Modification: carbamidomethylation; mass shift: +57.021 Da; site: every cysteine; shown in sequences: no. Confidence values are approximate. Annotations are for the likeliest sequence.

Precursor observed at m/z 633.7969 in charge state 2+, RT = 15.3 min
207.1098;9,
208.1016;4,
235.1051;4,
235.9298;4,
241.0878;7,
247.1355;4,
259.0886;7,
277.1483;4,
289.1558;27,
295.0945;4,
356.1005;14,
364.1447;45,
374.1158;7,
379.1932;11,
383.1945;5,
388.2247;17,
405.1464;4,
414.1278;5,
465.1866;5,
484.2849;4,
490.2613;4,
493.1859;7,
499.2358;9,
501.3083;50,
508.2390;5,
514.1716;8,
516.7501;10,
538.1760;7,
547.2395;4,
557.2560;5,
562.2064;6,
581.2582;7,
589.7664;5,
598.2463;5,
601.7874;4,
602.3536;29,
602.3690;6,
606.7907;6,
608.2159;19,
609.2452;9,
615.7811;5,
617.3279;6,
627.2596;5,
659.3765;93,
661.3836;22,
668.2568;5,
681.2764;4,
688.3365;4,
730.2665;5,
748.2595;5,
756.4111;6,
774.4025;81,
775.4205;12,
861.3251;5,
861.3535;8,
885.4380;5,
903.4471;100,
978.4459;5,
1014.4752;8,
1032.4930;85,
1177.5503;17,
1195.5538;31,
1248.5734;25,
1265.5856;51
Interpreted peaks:
289.1558 y2
388.2247 y3
501.3083 y4
602.3690 y5
659.3765 y6
774.4025 y7
903.4471 y8
1032.4930 y9
516.7501 y9 2+
1195.5538 y10
235.1051 b2
364.1447 b3
493.1859 b4
608.2159 b5
978.4459 b9
484.2849 y4-NH3
756.4111 y7-H2O
379.1932 y7-NH3 2+
885.4380 y8-H2O
1014.4752 y9-H2O
508.2390 y9-NH3 2+
1177.5503 y10-H2O
589.7664 y10-NH3 2+
748.2595 b7-H2O
861.3535 b8-H2O
207.1098 a2
259.0886 int EE
374.1158 int EED
Suggested sequence: AYEEDGTLVNR
Certainty: high
Elemental formula: C53H83N15O21
Monoisotopic mass: 1265.5888 Da
Intensity explained: 69%
Bonds covered: 9 of 10
Residues the ladder does not order: N10-R11

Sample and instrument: Proteins were proteolysed with trypsin.